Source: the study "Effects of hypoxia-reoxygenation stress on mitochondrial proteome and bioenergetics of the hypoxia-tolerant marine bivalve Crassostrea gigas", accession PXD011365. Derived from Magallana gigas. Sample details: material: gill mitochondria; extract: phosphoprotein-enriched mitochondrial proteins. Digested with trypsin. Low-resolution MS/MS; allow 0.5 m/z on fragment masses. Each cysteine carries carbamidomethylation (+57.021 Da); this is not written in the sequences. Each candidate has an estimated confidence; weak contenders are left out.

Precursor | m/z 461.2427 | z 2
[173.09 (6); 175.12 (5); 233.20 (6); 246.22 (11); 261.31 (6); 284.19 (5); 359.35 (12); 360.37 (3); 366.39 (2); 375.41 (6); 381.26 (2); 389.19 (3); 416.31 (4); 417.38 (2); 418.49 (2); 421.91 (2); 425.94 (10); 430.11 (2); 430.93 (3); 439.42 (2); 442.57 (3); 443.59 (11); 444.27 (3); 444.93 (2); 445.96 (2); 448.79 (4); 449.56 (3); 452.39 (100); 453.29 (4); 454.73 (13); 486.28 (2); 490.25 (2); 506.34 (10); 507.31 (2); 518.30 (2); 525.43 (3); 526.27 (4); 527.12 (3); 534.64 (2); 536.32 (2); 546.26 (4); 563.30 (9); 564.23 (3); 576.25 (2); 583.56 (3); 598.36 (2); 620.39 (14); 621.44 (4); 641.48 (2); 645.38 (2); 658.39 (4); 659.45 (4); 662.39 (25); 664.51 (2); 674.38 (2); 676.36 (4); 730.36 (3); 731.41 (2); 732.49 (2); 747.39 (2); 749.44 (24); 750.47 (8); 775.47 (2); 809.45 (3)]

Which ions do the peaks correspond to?
175.12 y1+, 246.22 y2+, 359.35 y3+, 506.34 y4+, 620.39 y5+, 749.44 y6+, 425.94 y7++, 173.09 b2+, 416.31 b4+, 563.30 b5+, 676.36 b6+, 747.39 b7+, 732.49 y6-NH3+, 284.19 b3-H2O+, 546.26 b5-NH3+, 658.39 b6-H2O+, 730.36 b7-NH3+, 452.39 prec-H2O++, 360.37 y3+ M+1, 507.31 y4+ M+1, 564.23 b5+ M+1, 621.44 y5+ M+1, 750.47 y6+ M+1

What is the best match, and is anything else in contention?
{"ATENFIAR": "99%"}

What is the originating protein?
Catenin alpha-2 (CGI_10024442, K1QV87), residues 68 to 75; it is shared, with other genes numbering 3.

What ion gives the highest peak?
Peak at m/z 452.39, assigned prec-H2O++: the whole peptide after loss of water.